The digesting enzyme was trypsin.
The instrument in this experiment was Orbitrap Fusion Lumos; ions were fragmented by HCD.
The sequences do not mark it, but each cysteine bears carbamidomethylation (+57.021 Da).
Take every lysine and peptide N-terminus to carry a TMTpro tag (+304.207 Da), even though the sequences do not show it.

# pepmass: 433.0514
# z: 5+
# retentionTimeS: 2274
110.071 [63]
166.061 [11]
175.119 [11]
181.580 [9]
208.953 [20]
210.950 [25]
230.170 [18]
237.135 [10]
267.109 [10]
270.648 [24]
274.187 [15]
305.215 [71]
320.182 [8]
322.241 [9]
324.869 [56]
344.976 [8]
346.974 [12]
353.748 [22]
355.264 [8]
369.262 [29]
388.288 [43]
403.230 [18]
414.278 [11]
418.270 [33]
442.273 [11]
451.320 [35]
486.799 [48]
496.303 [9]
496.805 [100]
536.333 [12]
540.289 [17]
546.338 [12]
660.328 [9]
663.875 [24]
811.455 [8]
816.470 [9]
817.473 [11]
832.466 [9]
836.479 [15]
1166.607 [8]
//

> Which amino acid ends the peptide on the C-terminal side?
K, that is, lysine.

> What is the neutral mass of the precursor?
From (m/z − 1.00728) × 5 we get 2160.221 Da.

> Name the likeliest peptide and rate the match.
KAS[+79.9663]DVHEVRK (99%)

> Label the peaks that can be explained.
imm H 110.071, int VH 237.135, int HE 267.109, whole tag 305.215, y5 3+ 324.869, y3 2+ 353.748, b1 2+ 369.262, y4 2+ 418.270, y1 451.320, y5 2+ 486.799, b4-H3PO4 2+ 496.805, y6 2+ 536.333, b5-H3PO4 2+ 546.338, y9-H3PO4 2+ 663.875

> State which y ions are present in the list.
y1, y3, y4, y5 and y6.